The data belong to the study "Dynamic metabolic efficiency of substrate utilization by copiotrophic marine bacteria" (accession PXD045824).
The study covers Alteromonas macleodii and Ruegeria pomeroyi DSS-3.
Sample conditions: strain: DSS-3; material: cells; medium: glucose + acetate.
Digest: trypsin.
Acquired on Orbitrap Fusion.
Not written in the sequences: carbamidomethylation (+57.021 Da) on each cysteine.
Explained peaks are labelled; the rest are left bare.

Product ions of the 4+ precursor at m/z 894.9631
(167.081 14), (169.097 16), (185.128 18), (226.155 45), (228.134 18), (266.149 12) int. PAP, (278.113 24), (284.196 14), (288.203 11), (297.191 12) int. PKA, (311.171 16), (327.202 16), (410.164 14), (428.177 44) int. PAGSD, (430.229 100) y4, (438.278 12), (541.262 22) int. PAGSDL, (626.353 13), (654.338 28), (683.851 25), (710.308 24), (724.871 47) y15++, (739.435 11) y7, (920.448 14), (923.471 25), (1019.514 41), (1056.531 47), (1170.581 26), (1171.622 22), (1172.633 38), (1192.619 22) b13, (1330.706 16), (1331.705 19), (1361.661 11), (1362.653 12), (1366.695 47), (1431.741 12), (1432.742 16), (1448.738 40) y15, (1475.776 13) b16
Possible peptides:
1. LGVPAPATSEPATPSVPAGSDLLPPSAGDNAPLVPKAD, 60%
Probable co-eluting peptide: GGYFPVNPIDEAQDLR/2 at m/z 895.94, with b3 278.11; y2 288.20; y9 1056.53; y10 1170.58; y12 1366.70